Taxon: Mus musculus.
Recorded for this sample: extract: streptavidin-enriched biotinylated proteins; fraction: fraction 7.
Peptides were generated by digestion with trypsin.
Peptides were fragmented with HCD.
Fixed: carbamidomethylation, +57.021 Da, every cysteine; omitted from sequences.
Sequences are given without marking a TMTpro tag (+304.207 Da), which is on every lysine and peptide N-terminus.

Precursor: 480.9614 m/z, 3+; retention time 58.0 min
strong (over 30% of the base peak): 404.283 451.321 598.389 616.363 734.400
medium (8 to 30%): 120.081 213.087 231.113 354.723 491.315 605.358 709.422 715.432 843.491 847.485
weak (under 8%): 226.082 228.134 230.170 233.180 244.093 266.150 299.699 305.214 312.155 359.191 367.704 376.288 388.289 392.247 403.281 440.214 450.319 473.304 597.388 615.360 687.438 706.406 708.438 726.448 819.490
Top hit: VPDVQFK
Conf.: 99%
Modifications: only the fixed ones | Chemical formula: C55[13C]14H111N11[15N]4O17 | Share of listed intensity explained: 65% | Backbone bonds with an ion: 5 of 6 | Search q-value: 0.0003 | Observed mass: 1439.862 Da | Residues whose order the peaks leave open: P2-D3
Peak annotations:
m/z 120.08: imm(F)
m/z 213.09: int(PD)
m/z 228.13: int(VQ)
m/z 299.70: y2 2+
m/z 305.21: whole tag
m/z 312.16: int(PDV)
m/z 376.29: a1
m/z 404.28: b1
m/z 440.21: int(PDVQ)
m/z 451.32: y1
m/z 598.39: y2
m/z 616.36: b3
m/z 687.44: a4
m/z 708.44: y3-H2O
m/z 709.42: y3-NH3
m/z 715.43: b4
m/z 726.45: y3
m/z 843.49: b5